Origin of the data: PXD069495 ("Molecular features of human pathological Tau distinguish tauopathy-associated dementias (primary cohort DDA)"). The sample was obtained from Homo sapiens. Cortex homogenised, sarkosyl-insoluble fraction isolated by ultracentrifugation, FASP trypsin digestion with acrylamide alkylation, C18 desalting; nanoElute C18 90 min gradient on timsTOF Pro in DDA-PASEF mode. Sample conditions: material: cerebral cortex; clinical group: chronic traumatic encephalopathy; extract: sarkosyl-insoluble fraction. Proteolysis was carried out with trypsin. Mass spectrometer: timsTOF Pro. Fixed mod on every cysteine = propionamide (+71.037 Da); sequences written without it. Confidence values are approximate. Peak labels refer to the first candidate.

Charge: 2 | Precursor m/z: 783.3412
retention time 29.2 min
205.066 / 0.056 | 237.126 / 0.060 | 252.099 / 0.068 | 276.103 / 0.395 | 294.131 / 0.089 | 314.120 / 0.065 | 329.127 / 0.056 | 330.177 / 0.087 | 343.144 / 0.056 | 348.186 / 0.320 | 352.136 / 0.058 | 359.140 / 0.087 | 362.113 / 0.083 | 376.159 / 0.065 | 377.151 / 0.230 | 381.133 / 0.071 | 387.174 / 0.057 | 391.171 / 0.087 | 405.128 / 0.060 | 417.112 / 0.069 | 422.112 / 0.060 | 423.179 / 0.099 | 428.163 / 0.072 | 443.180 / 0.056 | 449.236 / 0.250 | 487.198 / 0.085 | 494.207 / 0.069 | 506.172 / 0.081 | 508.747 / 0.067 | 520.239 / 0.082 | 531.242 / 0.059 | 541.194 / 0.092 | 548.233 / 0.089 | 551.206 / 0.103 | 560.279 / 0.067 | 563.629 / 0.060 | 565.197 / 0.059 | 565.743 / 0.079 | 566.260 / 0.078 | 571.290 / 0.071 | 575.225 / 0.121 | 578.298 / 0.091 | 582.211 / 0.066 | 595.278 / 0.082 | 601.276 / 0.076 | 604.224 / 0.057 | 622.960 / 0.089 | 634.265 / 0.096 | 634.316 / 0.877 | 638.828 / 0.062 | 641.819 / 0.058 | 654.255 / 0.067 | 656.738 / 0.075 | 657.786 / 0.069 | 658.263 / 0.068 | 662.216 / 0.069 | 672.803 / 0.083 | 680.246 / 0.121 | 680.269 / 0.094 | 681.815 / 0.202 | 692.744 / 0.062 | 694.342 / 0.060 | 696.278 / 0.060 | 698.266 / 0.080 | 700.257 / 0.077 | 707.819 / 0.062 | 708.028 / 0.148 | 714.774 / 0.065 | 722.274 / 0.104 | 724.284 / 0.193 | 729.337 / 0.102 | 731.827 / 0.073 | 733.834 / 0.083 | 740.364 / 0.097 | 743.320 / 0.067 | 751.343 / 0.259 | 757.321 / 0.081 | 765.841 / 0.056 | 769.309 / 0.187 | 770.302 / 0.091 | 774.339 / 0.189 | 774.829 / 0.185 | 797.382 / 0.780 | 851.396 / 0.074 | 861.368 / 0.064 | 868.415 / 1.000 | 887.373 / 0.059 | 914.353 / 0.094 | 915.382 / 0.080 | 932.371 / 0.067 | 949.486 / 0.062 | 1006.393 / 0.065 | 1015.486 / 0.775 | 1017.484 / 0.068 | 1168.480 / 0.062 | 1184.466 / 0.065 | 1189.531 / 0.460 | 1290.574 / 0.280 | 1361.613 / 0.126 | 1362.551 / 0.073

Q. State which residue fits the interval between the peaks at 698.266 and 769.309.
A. The peaks are 71.043 apart, matching alanine (A) with residue mass 71.037.

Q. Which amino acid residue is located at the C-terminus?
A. Residue: lysine (K).

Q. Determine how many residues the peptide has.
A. It contains 15 residues.

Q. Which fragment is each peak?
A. 348.186 -> y_4+; 449.236 -> y_5+ +T; 634.316 -> y_7+ +GQ; 797.382 -> y_8+ +Y; 868.415 -> y_9+ +A; 1015.486 -> y_10+ +F; 1189.531 -> y_11+ +C; 595.278 -> y_11++; 1290.574 -> y_12+ +T; 1361.613 -> y_13+ +A; 205.066 -> b_2+ +GM[Oxidation]; 276.103 -> b_3+ +A; 377.151 -> b_4+ +T; 551.206 -> b_5+ +C; 698.266 -> b_6+ +F; 769.309 -> b_7+ +A; 932.371 -> b_8+ +Y; 1362.551 -> b_13+; 330.177 -> y_4-H2O+; 851.396 -> y_9-NH3+; 672.803 -> y_13-NH3++; 359.140 -> b_4-H2O+; 487.198 -> b_5-CH4SO+; 634.265 -> b_6-CH4SO+; 680.246 -> b_6-H2O+; 914.353 -> b_8-H2O+; 751.343 -> precursor-CH4SO++; 774.339 -> precursor-H2O++; 774.829 -> precursor-NH3++; 494.207 -> int ATCF

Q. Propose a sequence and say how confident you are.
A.
#1 GM[Oxidation]ATCFAYGQTGSGK (prob. 0.99)

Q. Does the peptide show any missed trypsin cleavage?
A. No, none.